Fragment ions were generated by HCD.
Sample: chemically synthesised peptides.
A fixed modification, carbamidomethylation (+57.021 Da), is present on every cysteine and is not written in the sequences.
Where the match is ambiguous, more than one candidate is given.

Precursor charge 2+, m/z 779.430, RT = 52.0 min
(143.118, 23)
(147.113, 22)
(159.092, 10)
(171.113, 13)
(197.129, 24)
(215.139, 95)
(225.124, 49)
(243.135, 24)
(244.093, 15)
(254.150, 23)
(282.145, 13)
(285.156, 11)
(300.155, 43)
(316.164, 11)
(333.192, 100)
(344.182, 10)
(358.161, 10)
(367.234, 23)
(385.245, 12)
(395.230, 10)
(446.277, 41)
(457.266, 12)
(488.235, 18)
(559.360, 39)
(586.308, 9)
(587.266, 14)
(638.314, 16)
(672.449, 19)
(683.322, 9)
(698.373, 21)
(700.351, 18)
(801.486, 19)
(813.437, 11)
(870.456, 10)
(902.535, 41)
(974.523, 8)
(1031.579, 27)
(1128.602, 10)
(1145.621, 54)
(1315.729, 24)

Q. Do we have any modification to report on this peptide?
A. No, none to report.

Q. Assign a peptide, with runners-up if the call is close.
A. ELGLNETEILIWK - 0.99

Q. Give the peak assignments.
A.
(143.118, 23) internal LG-28
(147.113, 22) y1
(159.092, 10) imm(W)
(171.113, 13) internal LG
(197.129, 24) none
(215.139, 95) a2
(225.124, 49) b2-18
(243.135, 24) b2
(244.093, 15) internal NE
(254.150, 23) none
(282.145, 13) b3-18
(285.156, 11) internal GLN
(300.155, 43) b3
(316.164, 11) y2-17
(333.192, 100) y2
(344.182, 10) internal TEI
(358.161, 10) none
(367.234, 23) none
(385.245, 12) none
(395.230, 10) b4-18
(446.277, 41) y3
(457.266, 12) internal TEIL
(488.235, 18) none
(559.360, 39) y4
(586.308, 9) none
(587.266, 14) none
(638.314, 16) b6-18
(672.449, 19) y5
(683.322, 9) none
(698.373, 21) none
(700.351, 18) none
(801.486, 19) y6
(813.437, 11) none
(870.456, 10) none
(902.535, 41) y7
(974.523, 8) none
(1031.579, 27) y8
(1128.602, 10) y9-17
(1145.621, 54) y9
(1315.729, 24) y11